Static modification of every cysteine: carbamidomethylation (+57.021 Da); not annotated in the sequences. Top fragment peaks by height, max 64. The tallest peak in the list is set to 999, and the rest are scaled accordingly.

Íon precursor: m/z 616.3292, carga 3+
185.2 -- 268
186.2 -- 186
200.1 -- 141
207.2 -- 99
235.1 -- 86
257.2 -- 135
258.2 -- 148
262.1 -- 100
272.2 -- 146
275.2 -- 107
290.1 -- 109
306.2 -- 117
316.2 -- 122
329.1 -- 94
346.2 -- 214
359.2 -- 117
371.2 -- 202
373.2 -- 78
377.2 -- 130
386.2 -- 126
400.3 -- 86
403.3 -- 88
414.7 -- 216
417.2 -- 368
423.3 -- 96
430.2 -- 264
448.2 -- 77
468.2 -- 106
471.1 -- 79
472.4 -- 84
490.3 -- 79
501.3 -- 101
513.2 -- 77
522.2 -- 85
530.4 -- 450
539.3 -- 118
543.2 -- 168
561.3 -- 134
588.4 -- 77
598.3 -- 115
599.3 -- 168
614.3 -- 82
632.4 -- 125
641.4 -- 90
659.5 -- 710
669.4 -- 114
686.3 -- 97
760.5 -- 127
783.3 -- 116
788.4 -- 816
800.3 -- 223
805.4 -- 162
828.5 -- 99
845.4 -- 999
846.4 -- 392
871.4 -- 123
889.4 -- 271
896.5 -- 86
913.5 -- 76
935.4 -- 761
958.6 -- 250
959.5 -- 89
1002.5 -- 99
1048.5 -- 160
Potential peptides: {"ALSFAAAQELWELAAQK": 0.99}
Modified residues: none | Elemental formula: C85H131N21O25 | Mass error: +1.8 ppm | Intensity explained: 53% | Bonds covered: 12 of 16 | Source protein: Biliverdin reductase A (Blvra, Q9CY64) | Position in protein: 100-116 | Taxon: Mus musculus | Observed mass: 1845.966 Da
Peaks accounted for: 275.2 y2; 346.2 y3; 417.2 y4; 530.4 y5; 845.4 y7; 423.3 y7^2; 958.6 y8; 788.4 y14^2; 185.2 b2; 272.2 b3; 490.3 b5; 561.3 b6; 632.4 b7; 760.5 b8; 889.4 b9; 1002.5 b10; 257.2 y2-H2O; 258.2 y2-NH3; 513.2 y5-NH3; 641.4 y6-H2O; 828.5 y7-NH3; 659.5 y6 or b12^2; 846.4 y7 13C; 959.5 y8 13C

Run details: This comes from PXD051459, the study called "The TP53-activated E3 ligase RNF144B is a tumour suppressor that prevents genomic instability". This sample is of Mus musculus origin. The sample: material: oncogene-expressing (E1A, HRas G12V) mouse embryonic fibroblasts; genotype: Rnf144b knockdown (shRNA); medium: DMEM with 10% FBS. Protease: trypsin. The instrument in this experiment was Orbitrap Eclipse; ions were fragmented by HCD. Fragment tolerance: 0.5 m/z.